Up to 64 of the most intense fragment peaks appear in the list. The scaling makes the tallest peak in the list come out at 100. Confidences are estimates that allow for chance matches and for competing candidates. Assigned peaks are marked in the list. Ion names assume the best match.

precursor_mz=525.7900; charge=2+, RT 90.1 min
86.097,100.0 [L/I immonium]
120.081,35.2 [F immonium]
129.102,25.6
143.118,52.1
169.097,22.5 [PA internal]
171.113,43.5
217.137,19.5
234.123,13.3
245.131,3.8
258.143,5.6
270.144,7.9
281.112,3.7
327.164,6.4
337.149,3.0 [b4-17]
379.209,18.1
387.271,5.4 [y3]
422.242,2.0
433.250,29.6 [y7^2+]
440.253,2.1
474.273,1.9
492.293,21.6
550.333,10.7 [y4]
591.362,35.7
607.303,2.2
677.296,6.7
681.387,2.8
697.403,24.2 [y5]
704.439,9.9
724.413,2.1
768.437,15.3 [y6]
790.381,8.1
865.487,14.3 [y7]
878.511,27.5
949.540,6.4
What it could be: {"ANPAFYVLR": "very high"}
Precursor error: -0.3 ppm | Explained intensity: 44% | Backbone bonds with an ion: 5 of 8 | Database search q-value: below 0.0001 | Source protein: Pre-mRNA-splicing factor 8 homolog (prp-8, P34369) | Residues: 1729-1737 | Taxon: Caenorhabditis elegans | Stretches of unproven order: A1-N2, V7-R9

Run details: The sample analysed here came from Caenorhabditis elegans. The sample: material: whole worms; extract: tryptic digest of worm lysate. The proteins underwent trypsin digestion. Spectra from Q Exactive.